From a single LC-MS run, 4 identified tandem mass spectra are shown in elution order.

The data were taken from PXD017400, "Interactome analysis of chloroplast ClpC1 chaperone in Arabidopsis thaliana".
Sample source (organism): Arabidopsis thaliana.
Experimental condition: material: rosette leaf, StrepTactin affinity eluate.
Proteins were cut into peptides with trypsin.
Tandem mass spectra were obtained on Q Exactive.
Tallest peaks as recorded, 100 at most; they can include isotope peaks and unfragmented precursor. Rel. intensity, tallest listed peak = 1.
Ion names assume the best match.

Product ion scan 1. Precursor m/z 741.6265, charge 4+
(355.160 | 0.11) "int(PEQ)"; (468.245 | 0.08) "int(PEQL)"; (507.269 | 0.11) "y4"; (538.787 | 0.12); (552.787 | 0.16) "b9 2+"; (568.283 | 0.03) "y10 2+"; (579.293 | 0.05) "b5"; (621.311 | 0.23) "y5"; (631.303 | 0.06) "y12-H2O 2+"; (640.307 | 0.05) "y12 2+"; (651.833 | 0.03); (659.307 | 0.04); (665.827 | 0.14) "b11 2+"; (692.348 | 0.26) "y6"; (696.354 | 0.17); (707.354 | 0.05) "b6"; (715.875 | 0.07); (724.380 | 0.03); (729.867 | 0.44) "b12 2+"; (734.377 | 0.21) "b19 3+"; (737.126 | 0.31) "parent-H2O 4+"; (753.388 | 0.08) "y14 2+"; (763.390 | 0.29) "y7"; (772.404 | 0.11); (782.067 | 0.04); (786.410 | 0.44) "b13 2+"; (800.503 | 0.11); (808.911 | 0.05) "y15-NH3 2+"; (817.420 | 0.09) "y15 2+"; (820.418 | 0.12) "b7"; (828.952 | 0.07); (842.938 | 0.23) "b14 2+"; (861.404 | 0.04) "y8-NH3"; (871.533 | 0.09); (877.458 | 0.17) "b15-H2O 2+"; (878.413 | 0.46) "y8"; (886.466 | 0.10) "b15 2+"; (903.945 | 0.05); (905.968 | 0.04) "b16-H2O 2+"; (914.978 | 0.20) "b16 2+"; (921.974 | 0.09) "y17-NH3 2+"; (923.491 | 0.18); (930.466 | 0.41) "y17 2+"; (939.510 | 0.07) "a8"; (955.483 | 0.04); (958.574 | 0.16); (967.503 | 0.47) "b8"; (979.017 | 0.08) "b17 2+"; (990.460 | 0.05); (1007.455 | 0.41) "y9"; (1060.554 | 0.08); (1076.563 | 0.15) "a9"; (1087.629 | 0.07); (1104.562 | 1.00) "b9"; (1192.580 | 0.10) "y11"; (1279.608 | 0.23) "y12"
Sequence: TGTYRQLFHPEQLISGKEDAANNFAR, probability 0.99
Molecular formula: C130H199N39O41 | Residues whose order the peaks leave open: T1-R5, P10-E11, N23-R26

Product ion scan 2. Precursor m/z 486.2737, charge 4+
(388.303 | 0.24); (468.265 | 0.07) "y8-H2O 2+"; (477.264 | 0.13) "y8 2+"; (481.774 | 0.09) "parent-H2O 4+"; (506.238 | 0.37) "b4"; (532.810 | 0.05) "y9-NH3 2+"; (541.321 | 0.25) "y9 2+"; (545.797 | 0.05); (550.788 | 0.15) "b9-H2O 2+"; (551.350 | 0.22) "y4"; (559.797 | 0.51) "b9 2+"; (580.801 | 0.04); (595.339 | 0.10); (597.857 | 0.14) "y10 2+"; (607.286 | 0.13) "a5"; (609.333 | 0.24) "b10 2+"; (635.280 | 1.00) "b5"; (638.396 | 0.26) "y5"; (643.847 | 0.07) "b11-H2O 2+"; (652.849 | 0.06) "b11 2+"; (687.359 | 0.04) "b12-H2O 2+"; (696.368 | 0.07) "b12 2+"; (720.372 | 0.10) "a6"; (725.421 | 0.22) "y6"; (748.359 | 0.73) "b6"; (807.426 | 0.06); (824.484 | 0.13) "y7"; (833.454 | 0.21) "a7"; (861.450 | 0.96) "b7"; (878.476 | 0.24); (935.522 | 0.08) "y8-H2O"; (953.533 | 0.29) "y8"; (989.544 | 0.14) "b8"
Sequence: ARYDEIIKEVSSYLKK, probability 0.99
Molecular formula: C88H144N22O27 | Residues whose order the peaks leave open: A1-D4, Y13-K16

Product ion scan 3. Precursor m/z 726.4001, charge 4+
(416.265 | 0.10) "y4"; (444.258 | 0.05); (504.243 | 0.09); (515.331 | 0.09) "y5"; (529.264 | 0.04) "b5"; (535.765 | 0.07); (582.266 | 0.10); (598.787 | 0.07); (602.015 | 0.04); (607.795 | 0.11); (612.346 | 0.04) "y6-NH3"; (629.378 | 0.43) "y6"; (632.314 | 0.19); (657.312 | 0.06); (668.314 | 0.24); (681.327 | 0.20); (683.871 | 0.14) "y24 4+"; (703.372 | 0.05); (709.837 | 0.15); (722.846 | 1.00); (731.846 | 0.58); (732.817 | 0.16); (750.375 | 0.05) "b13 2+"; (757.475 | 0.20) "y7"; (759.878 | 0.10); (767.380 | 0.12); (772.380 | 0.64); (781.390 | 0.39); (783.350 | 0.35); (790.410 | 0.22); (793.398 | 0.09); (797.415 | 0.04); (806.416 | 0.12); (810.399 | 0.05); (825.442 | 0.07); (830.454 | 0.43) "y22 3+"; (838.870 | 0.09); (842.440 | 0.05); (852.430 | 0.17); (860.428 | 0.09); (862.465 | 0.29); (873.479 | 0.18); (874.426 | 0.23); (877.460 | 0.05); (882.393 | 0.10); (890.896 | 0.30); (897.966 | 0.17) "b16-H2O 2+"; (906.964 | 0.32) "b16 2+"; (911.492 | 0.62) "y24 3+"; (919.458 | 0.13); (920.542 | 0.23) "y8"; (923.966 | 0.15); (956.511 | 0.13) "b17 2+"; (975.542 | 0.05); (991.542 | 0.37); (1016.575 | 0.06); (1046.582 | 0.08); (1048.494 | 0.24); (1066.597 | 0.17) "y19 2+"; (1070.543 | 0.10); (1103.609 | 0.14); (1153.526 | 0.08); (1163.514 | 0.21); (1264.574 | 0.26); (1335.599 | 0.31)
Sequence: AVDKDELTVEERNLLSVAYKNVIGAR, probability 0.90
Molecular formula: C126H212N36O42 | Residues whose order the peaks leave open: A1-V2, D3-K4, E6-L7, T8-N13, L14-S16, I23-R26

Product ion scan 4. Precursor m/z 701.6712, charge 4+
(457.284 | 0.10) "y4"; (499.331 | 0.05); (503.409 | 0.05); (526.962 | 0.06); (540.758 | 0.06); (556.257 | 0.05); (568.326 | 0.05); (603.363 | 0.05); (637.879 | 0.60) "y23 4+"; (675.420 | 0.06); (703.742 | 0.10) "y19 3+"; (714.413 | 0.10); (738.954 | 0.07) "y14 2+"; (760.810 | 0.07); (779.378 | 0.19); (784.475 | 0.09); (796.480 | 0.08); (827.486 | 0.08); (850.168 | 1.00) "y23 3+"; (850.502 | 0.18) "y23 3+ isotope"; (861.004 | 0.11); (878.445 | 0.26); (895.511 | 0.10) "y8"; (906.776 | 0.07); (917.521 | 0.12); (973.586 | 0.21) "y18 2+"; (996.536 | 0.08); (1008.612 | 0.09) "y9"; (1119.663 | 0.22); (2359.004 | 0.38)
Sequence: AAIPTIKYLIENGAKVILSTHLGRPK, probability 0.90
Molecular formula: C129H219N35O34 | Taxon: Arabidopsis thaliana | Residues whose order the peaks leave open: A1-I3, P4-K7, L9-N12, G13-I17, S19-L22, G23-K26